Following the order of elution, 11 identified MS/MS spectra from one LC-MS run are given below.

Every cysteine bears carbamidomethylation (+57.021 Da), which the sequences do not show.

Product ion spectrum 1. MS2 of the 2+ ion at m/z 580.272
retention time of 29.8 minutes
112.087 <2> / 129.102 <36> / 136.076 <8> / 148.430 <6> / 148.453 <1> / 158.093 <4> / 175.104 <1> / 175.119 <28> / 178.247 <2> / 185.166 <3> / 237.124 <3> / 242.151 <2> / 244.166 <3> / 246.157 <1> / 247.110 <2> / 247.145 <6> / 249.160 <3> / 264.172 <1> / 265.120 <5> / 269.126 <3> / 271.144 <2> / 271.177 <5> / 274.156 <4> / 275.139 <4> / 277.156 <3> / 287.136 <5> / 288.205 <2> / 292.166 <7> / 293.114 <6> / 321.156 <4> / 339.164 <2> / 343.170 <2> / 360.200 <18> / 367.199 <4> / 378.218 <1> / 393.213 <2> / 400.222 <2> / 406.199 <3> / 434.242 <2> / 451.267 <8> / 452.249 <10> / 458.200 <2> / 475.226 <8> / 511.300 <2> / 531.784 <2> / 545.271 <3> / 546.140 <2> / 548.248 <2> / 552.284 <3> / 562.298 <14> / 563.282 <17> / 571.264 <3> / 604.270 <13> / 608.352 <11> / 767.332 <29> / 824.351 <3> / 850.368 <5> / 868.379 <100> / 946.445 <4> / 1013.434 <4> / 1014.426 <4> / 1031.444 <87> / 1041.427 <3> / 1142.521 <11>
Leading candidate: KYTYEDNAR, secure
Modified residues: none | Protein: Fructose-bisphosphate aldolase (g.16778, A0A1B6GBI6)
What each peak is:
* 112.087 = imm(R-NH3)
* 136.076 = imm(Y)
* 158.093 = y1-NH3
* 175.119 = y1
* 237.124 = internal YT-CO
* 246.157 = y2
* 247.110 = internal YT-H2O
* 264.172 = a2
* 265.120 = internal YT
* 274.156 = b2-H2O
* 275.139 = b2-NH3
* 292.166 = b2
* 293.114 = internal YE
* 343.170 = y3-NH3
* 360.200 = y3
* 393.213 = b3
* 458.200 = y4-NH3
* 475.226 = y4
* 571.264 = parent-H2O++
* 604.270 = y5
* 767.332 = y6
* 850.368 = y7-H2O
* 868.379 = y7
* 1013.434 = y8-H2O
* 1014.426 = y8-NH3
* 1031.444 = y8

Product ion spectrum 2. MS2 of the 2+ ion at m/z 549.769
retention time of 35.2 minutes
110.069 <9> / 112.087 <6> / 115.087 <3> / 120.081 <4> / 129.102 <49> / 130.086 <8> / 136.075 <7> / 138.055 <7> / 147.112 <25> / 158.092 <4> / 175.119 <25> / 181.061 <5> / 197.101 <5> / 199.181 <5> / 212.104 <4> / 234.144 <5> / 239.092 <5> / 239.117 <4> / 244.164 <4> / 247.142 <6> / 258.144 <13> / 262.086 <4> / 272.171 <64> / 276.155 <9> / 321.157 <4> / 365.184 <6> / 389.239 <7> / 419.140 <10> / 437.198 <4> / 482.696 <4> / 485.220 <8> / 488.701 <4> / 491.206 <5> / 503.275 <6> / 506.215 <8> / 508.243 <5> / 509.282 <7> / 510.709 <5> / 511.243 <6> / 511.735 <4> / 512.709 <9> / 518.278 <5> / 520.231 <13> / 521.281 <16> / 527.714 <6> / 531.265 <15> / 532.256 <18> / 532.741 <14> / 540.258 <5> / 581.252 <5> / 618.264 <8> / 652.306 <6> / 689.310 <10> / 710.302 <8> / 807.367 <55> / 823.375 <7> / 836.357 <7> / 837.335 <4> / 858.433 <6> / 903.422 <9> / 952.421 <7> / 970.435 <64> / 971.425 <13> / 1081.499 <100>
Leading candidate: KYSSDEIEK, secure
Modified residues: none | Protein: Glutamate dehydrogenase (g.30546, A0A1B6F7Z4)
What each peak is:
* 129.102 = y1-H2O
* 130.086 = y1-NH3
* 136.075 = imm(Y)
* 147.112 = y1
* 258.144 = y2-H2O
* 276.155 = y2
* 389.239 = y3
* 419.140 = internal SSDE
* 518.278 = y4
* 581.252 = b5
* 710.302 = b6
* 807.367 = y7
* 823.375 = b7
* 952.421 = b8
* 970.435 = y8

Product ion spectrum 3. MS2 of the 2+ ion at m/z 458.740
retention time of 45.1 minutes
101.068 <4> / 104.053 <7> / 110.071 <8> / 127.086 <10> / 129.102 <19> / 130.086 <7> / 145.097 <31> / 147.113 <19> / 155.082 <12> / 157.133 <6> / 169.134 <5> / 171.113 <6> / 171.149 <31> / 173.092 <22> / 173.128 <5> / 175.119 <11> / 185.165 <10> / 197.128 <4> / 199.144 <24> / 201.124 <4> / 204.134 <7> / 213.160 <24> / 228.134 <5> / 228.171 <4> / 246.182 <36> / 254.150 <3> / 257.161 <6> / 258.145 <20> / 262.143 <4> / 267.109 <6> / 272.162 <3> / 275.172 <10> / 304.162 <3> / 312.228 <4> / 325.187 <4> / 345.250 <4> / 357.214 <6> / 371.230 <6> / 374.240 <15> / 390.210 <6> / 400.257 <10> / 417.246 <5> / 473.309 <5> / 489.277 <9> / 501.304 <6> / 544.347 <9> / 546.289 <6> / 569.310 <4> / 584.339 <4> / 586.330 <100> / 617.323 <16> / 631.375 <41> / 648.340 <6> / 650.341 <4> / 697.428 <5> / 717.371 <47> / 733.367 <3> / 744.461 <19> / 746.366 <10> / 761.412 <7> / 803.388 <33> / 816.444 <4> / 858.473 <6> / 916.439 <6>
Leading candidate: LGEAEIER, probable
Modified residues: none | Protein: Mitochondrial-processing peptidase subunit beta (g.26414, A0A1B6GLP2)
What each peak is:
* 171.113 = b2
* 175.119 = y1
* 272.162 = a3
* 304.162 = y2
* 417.246 = y3
* 546.289 = y4
* 617.323 = y5
* 746.366 = y6
* 803.388 = y7
Likely interfering peptide: TAISAVVQK, 2+, precursor 458.78. Ions: y1 147.113, b2 173.092, y2 275.172, y3 374.240, y4 473.309, y5 544.347, y6 631.375, y7 744.461

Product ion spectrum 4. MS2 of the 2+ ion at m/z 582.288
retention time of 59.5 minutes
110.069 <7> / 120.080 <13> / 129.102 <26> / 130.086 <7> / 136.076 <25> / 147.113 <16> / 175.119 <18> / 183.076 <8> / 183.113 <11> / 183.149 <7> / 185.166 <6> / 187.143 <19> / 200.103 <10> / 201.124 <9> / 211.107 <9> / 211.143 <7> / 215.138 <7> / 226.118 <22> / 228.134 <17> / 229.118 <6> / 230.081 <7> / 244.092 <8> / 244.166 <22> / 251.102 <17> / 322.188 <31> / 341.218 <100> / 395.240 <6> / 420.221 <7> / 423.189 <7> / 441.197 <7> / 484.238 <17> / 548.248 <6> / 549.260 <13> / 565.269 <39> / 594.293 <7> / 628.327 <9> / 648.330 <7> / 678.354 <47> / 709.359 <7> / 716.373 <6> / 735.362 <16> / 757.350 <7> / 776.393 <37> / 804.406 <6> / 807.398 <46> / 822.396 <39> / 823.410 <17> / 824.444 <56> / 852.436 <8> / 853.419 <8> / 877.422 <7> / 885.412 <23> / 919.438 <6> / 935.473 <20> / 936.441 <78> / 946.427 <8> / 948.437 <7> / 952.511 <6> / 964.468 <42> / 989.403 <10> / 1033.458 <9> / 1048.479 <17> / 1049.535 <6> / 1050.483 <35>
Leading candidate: LNEEINEFR, secure
Modified residues: none | Protein: RIB43A-like with coiled-coils protein 2 (g.22082, A0A1B6EV17)
What each peak is:
* 120.080 = imm(F)
* 175.119 = y1
* 211.107 = b2-NH3
* 228.134 = b2
* 322.188 = y2
* 548.248 = y4-NH3
* 565.269 = y4
* 678.354 = y5
* 807.398 = y6
* 936.441 = y7
* 1033.458 = y8-NH3
* 1050.483 = y8

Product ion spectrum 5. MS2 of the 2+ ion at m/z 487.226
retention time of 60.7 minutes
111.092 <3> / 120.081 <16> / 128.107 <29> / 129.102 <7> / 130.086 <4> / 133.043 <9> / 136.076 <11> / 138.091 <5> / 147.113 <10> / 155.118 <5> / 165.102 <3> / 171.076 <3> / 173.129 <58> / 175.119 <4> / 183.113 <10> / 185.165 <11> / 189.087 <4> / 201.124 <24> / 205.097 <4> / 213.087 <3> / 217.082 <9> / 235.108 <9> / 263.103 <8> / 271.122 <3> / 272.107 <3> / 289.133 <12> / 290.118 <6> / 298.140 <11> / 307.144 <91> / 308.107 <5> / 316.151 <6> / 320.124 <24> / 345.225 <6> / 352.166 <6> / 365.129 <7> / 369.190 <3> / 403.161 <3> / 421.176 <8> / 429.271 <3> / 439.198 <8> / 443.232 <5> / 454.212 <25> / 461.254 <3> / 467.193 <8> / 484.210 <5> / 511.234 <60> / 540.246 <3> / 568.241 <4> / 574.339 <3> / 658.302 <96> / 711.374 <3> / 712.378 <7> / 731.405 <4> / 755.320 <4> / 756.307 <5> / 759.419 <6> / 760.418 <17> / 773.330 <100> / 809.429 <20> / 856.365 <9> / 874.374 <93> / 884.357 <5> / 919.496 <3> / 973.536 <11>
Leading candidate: VTDFGFCK, secure
Modified residues: only the fixed ones | Protein: Protein kinase domain-containing protein (g.16810, A0A1B6EMR9)
What each peak is:
* 120.081 = imm(F)
* 129.102 = y1-H2O
* 130.086 = y1-NH3
* 133.043 = imm(C(cam))
* 147.113 = y1
* 173.129 = a2
* 183.113 = b2-H2O
* 189.087 = internal TD-CO
* 201.124 = b2
* 205.097 = internal FG
* 217.082 = internal TD
* 235.108 = internal DF-CO
* 263.103 = internal DF
* 289.133 = y2-H2O
* 290.118 = y2-NH3
* 298.140 = b3-H2O
* 307.144 = y2
* 308.107 = internal FC
* 316.151 = b3
* 320.124 = internal DFG
* 352.166 = internal FGF
* 365.129 = internal GFC
* 454.212 = y3
* 467.193 = internal DFGF
* 511.234 = y4
* 658.302 = y5
* 755.320 = y6-H2O
* 756.307 = y6-NH3
* 773.330 = y6
* 856.365 = y7-H2O
* 874.374 = y7

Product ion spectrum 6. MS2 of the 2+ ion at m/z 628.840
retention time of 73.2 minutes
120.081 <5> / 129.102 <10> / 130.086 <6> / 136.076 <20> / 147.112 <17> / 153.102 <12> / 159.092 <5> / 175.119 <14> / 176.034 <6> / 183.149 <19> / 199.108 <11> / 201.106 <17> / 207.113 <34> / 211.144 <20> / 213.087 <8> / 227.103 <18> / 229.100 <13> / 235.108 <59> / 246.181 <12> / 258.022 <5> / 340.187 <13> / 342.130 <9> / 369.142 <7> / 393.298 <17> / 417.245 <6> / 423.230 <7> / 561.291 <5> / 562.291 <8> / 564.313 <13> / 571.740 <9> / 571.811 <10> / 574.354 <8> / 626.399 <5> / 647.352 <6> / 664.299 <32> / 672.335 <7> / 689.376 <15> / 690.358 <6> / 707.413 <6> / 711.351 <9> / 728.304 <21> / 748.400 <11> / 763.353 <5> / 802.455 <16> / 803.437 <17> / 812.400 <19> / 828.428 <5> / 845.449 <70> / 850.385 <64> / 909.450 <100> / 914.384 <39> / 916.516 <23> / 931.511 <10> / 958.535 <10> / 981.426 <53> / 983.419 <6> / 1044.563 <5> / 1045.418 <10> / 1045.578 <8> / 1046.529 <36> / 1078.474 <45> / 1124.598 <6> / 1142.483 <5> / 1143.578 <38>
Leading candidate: LPDEIDLNTVK, secure
Modified residues: none | Protein: SHSP domain-containing protein (g.19458, A0A1B6FGQ6)
What each peak is:
* 129.102 = y1-H2O
* 130.086 = y1-NH3
* 147.112 = y1
* 183.149 = a2
* 211.144 = b2
* 246.181 = y2
* 574.354 = y5
* 689.376 = y6
* 802.455 = y7
* 931.511 = y8
* 1046.529 = y9
* 1143.578 = y10

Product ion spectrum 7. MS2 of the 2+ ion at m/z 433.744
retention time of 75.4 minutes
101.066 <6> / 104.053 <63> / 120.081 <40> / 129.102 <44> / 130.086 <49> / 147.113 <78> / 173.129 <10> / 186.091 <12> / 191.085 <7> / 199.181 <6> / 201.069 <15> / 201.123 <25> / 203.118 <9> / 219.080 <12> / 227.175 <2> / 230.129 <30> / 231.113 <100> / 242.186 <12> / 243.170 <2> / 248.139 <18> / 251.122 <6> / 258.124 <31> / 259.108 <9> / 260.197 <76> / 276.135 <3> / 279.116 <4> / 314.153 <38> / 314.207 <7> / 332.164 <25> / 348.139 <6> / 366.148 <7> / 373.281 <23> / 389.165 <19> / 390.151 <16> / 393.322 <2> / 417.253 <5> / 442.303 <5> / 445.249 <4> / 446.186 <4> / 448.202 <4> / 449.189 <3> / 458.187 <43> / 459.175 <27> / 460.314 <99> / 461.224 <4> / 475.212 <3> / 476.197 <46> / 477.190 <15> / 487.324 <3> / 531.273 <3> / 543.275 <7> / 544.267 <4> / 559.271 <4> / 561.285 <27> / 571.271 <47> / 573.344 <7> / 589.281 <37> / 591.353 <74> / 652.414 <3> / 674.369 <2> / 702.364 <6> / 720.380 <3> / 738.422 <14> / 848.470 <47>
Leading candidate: QFMSLLK, secure
Modified residues: none | Protein: MICOS complex subunit MIC60 (g.36590, A0A1B6F2J6)
What each peak is:
* 104.053 = imm(M)
* 120.081 = imm(F)
* 129.102 = y1-H2O
* 130.086 = y1-NH3
* 147.113 = y1
* 173.129 = internal SL-CO
* 191.085 = internal MS-CO
* 199.181 = internal LL-CO
* 201.069 = internal MS-H2O
* 201.123 = internal SL
* 219.080 = internal MS
* 227.175 = internal LL
* 242.186 = y2-H2O
* 243.170 = y2-NH3
* 248.139 = a2
* 251.122 = internal FM-CO
* 258.124 = b2-H2O
* 259.108 = b2-NH3
* 260.197 = y2
* 276.135 = b2
* 279.116 = internal FM
* 314.153 = internal MSL-H2O
* 314.207 = internal SLL
* 332.164 = internal MSL
* 348.139 = internal FMS-H2O
* 366.148 = internal FMS
* 373.281 = y3
* 389.165 = b3-H2O
* 390.151 = b3-NH3
* 442.303 = y4-H2O
* 445.249 = internal MSLL
* 460.314 = y4
* 476.197 = b4-H2O
* 573.344 = y5-H2O
* 589.281 = b5-H2O
* 591.353 = y5
* 702.364 = b6-H2O
* 720.380 = b6
* 738.422 = y6

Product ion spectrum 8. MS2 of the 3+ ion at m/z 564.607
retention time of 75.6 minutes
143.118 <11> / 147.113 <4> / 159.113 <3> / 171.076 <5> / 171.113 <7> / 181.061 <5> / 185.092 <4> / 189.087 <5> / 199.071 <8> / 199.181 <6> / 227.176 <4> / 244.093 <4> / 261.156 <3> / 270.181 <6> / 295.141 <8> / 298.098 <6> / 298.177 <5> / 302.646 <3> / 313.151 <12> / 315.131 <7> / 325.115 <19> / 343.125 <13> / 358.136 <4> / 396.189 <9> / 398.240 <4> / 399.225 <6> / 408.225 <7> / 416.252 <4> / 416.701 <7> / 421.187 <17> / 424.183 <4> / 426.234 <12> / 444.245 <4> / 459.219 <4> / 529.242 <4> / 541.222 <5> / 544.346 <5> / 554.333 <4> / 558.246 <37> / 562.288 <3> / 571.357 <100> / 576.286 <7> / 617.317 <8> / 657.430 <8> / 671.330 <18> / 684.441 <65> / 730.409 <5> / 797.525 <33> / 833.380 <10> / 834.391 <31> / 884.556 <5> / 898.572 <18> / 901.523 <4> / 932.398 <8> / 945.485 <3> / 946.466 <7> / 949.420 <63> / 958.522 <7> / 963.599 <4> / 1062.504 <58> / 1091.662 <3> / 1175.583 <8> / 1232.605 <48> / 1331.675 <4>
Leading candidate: ESGSVGLLDYIHCNK, secure
Modified residues: only the fixed ones | Protein: Peptidase M20 dimerisation domain-containing protein (g.20345, A0A1B6FBB2)
What each peak is:
* 143.118 = internal GL-CO
* 147.113 = y1
* 171.113 = internal GL
* 189.087 = a2
* 199.071 = b2-H2O
* 199.181 = internal LL-CO
* 227.176 = internal LL
* 261.156 = y2
* 270.181 = internal VGL
* 298.098 = internal HC
* 343.125 = b4-H2O
* 399.225 = internal GLLD
* 421.187 = y3
* 529.242 = internal DYIH
* 541.222 = y4-NH3
* 558.246 = y4
* 671.330 = y5
* 834.391 = y6
* 932.398 = y7-NH3
* 949.420 = y7
* 1062.504 = y8
* 1175.583 = y9
* 1232.605 = y10
* 1331.675 = y11

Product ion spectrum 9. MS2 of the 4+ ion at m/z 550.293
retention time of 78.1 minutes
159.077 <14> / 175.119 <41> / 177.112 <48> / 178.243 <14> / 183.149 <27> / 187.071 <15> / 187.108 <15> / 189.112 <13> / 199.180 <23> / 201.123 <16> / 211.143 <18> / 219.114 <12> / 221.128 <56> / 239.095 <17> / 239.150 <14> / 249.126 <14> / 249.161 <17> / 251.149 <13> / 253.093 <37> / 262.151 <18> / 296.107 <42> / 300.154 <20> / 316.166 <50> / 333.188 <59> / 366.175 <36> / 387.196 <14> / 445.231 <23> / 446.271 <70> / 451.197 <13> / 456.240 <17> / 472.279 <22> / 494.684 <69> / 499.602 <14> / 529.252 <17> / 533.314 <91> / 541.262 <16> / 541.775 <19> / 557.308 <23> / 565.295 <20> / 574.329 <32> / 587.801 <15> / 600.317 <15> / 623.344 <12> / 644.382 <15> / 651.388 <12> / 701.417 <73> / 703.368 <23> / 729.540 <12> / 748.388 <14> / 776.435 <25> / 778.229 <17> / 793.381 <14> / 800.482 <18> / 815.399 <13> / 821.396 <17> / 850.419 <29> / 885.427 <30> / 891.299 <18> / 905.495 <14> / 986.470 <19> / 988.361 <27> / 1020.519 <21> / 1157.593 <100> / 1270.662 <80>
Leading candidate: DHLYLQLHHLPQEQLASR, secure
Modified residues: none | Protein: succinate dehydrogenase (g.20517, A0A1B6EZ12)
What each peak is:
* 175.119 = y1
* 253.093 = b2
* 262.151 = y2
* 316.166 = y3-NH3
* 333.188 = y3
* 366.175 = b3
* 446.271 = y4
* 456.240 = y8-NH3++
* 557.308 = y14+++
* 574.329 = y5
* 703.368 = y6
* 748.388 = b12++
* 1020.519 = b8
* 1157.593 = b9
* 1270.662 = b10

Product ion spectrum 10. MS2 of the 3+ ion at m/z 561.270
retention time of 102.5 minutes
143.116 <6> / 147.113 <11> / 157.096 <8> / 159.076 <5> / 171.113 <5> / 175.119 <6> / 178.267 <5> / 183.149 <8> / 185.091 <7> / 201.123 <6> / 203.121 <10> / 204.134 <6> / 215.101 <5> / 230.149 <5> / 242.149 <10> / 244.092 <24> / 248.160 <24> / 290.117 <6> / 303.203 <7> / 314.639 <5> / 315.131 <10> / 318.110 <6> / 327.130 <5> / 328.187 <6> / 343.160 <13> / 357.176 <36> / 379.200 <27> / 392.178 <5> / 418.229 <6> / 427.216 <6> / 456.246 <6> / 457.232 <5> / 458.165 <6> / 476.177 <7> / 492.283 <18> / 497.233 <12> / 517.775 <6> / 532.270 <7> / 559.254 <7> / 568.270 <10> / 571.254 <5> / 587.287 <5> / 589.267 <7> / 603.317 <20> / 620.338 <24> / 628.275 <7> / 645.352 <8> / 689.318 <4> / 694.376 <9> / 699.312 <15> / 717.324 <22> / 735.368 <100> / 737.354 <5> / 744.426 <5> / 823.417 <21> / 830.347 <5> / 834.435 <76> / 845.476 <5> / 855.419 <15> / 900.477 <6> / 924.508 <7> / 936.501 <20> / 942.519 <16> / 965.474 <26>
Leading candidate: LQDAMSAMVDQLMTK, secure
Modified residues: none | Protein: L-lactate dehydrogenase (g.36670, A0A1B6EQX6)
What each peak is:
* 147.113 = y1
* 159.076 = internal SA
* 215.101 = internal VD
* 230.149 = y2-H2O
* 242.149 = b2
* 244.092 = internal QD
* 248.160 = y2
* 290.117 = internal AMS
* 315.131 = internal QDA
* 318.110 = internal DAM
* 343.160 = internal VDQ
* 357.176 = b3
* 379.200 = y3
* 456.246 = internal VDQL
* 492.283 = y4
* 559.254 = b5
* 603.317 = y5-NH3
* 620.338 = y5
* 628.275 = b6-H2O
* 699.312 = b7-H2O
* 717.324 = b7
* 735.368 = y6
* 830.347 = b8-H2O
* 834.435 = y7
* 965.474 = y8
Likely interfering peptide: AVIVDLEPTVIDEIR, 3+, precursor 561.32. Ions: b2 171.113, y1 175.119, y4 532.270, y5 645.352, y6 744.426, y7 845.476, y8 942.519

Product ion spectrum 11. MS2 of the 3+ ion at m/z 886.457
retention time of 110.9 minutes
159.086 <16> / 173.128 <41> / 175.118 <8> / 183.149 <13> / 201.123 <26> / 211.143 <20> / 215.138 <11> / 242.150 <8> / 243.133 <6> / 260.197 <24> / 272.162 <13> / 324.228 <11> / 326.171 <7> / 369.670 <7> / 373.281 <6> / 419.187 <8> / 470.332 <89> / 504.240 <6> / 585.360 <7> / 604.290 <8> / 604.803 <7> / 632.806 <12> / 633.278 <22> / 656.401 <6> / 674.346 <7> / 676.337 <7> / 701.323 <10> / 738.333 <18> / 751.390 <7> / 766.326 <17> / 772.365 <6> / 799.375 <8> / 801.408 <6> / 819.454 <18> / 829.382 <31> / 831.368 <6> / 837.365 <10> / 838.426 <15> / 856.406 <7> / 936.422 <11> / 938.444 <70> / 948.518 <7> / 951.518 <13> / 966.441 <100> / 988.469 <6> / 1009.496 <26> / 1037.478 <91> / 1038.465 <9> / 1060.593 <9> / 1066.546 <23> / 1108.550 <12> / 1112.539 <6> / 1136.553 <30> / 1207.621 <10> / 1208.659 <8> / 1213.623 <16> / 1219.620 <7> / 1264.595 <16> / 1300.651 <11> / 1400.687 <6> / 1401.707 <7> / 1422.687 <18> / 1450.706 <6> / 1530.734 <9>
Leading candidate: TVAYHEAGHAVAGWFLQYADPLLK, secure
Modified residues: none | Protein: AAA+ ATPase domain-containing protein (g.14265, A0A1B6FTN4)
What each peak is:
* 173.128 = a2
* 183.149 = internal PL-CO
* 201.123 = b2
* 211.143 = internal PL
* 242.150 = internal LQ
* 260.197 = y2
* 272.162 = b3
* 324.228 = internal PLL
* 326.171 = internal DPL
* 373.281 = y3
* 470.332 = y4
* 585.360 = y5
* 604.290 = b12++
* 632.806 = b13++
* 656.401 = y6
* 701.323 = b6
* 772.365 = b7
* 799.375 = b15++
* 819.454 = y7
* 829.382 = b8
* 938.444 = a9
* 966.441 = b9
* 1037.478 = b10
* 1060.593 = y9
* 1108.550 = a11
* 1136.553 = b11
* 1264.595 = b13
* 1422.687 = a14
* 1450.706 = b14

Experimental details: Spermatostyles microdissected from seminal vesicles, sperm removed, solubilised in Laemmli buffer, separated by SDS-PAGE into 4 slices, in-gel trypsin digestion; nanoLC C18 90 min gradient on Orbitrap Fusion Lumos, data-dependent top-20 CID MS/MS. Peptides were generated by digestion with trypsin. Acquisition was done on Orbitrap Fusion Lumos.